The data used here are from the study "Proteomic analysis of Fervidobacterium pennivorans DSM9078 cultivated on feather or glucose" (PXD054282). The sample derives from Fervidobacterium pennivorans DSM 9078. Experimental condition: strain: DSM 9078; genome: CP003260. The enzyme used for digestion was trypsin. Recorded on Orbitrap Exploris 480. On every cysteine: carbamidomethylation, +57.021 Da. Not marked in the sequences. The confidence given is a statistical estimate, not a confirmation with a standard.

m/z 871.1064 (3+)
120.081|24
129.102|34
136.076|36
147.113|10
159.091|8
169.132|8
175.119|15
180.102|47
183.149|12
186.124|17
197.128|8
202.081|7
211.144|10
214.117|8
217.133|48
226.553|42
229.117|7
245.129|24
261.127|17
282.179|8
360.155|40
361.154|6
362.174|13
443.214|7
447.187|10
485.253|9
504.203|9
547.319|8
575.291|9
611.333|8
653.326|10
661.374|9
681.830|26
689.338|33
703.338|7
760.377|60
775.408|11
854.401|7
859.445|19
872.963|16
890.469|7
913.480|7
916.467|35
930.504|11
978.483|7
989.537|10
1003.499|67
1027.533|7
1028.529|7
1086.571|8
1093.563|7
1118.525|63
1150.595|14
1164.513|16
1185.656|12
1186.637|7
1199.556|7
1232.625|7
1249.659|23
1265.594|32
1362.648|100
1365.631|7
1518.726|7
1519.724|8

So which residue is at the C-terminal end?
R = arginine.

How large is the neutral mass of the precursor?
Result 2610.297 Da; calc: (m/z − 1.00728) × 3.

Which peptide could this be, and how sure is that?
LM(ox)TLNNKVYGVPFDSGVAGFFYR, 99%

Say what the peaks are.
175.119	y(1)
485.253	y(3)
689.338	y(5)
760.377	y(6)
859.445	y(7)
916.467	y(8)
1003.499	y(9)
1118.525	y(10)
1265.594	y(11)
1362.648	y(12)
681.830	y(12)^2+
1518.726	y(14)
261.127	b(2)
362.174	b(3)
703.338	b(6)
930.504	b(8)
1093.563	b(9)
1150.595	b(10)
1249.659	b(11)
197.128	b(2)-CH4SO
913.480	b(8)-NH3
1185.656	b(11)-CH4SO
1232.625	b(11)-NH3
217.133	int PF-CO
245.129	int PF
360.155	int PFD
447.187	int PFDS
120.081	immonium F
136.076	immonium Y
1519.724	y(14) 13C

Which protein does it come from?
ABC-type sugar transport system, periplasmic component (Ferpe_1216, H9UCR1), residues 124 to 146.

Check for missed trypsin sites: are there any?
Missed cleavage count: 1; located after K7.

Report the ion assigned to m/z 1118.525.
The peak at m/z 1118.525 is y(10): the last 10 residues (DSGVAGFFYR), charge 1+.

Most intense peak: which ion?
The signal at m/z 1362.648 corresponds to y(12), namely the last 12 residues (PFDSGVAGFFYR), charge 1+.